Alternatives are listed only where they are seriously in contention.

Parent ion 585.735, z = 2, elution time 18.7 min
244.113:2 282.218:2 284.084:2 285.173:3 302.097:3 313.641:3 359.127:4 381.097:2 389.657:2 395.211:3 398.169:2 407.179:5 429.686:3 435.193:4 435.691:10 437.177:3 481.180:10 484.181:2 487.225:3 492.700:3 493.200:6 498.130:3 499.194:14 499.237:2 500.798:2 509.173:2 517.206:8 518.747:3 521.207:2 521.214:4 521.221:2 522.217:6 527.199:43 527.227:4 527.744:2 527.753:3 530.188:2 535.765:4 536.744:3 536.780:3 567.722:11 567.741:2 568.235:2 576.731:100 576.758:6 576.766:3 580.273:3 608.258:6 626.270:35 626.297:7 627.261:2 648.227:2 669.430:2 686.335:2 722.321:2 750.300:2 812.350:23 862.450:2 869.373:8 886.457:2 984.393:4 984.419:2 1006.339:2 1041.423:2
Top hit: EGDGWVY(ph)HK, confident, 99%
Molecular formula: C50H68N13O18P | Calculated mass: 1169.4543 Da | Share of listed intensity explained: 60% | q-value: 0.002 | Organism: Homo sapiens
Interpreted peaks:
b3-H2O: 284.08
b3: 302.10
y4 2+: 313.64
internal-Y(ph)H: 381.10
y5-NH3 2+: 398.17
y6 2+: 435.19
y7-NH3 2+: 484.18
y7 2+: 492.70
y8 2+: 521.21
y3: 527.20
precursor-H3PO4 2+: 536.74
precursor-H2O 2+: 576.73
y4-H2O: 608.26
y4: 626.27
y5: 812.35
y6: 869.37
y7: 984.39
b8-H2O: 1006.34
y8: 1041.42

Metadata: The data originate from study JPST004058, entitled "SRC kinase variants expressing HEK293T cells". Organism of origin: Homo sapiens. The sample: strain: HEK293T; material: cell lysate; extract: TiO2 phosphopeptide enrichment. The protease used was trypsin.